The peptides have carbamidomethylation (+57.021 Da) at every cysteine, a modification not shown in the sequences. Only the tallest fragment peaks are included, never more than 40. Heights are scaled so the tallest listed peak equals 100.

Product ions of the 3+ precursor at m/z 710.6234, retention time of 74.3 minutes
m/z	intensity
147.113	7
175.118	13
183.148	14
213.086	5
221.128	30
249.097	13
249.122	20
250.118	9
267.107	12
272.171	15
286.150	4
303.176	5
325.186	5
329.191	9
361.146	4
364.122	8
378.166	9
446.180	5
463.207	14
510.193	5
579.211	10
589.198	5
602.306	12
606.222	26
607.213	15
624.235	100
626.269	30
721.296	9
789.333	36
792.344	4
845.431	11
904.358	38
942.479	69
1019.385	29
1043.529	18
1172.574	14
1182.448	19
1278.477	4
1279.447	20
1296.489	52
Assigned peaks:
624.24 → b5
1296.49 → y9
904.36 → y6
789.33 → y5
626.27 → y4
1019.39 → y7
606.22 → b5-H2O
1182.45 → y8
607.21 → b5-NH3
463.21 → y3
175.12 → y1
249.10 → b2-H2O
267.11 → b2
364.12 → b3-H2O
446.18 → y3-NH3
303.18 → y2
325.19 → internal-NPI
510.19 → b4
286.15 → y2-NH3
1278.48 → y9-H2O
361.15 → b6 2+
ID: EHDQNPINYDDYYCQR, confident, 99%
Modified residues: only the fixed ones | Molecular formula: C90H124N26O33S | Theoretical neutral mass: 2128.8545 Da | Precursor error: -2.9 ppm | Intensity explained: 60% | Precursor neutral mass: 2128.848 Da | Residues the ladder does not order: E1-H2, D3-Q4

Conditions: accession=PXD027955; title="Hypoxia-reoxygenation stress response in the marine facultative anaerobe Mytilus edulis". Sample: Mytilus edulis. Experimental condition: material: digestive gland mitochondria; extract: phosphoprotein enrichment; treatment: hypoxia-reoxygenation (10 min anoxia, 15 min reoxygenation). Enzyme used for proteolysis: trypsin. Measurements were performed with Q Exactive as the instrument.